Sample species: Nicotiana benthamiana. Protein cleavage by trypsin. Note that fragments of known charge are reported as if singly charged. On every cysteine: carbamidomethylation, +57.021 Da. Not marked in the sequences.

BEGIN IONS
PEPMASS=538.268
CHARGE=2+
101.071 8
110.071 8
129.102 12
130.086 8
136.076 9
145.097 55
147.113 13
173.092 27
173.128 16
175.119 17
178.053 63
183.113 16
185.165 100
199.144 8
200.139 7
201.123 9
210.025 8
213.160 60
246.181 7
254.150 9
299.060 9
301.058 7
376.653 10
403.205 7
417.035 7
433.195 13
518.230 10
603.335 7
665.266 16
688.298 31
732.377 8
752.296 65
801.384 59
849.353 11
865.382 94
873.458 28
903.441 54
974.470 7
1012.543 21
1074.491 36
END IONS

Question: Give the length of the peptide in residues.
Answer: Peptide length = 10 residues.

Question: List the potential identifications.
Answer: TAGNEDLEVK (confidence 0.99)

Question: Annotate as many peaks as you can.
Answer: [(129.10, "y1-H2O+"), (130.09, "y1-NH3+"), (145.10, "a2+"), (147.11, "y1+"), (173.09, "b2+"), (246.18, "y2+"), (603.34, "y5+"), (732.38, "y6+"), (903.44, "y8+"), (974.47, "y9+")]

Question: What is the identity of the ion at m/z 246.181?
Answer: That's y2+ at m/z 246.181, in other words the last 2 residues (VK), charge 1+.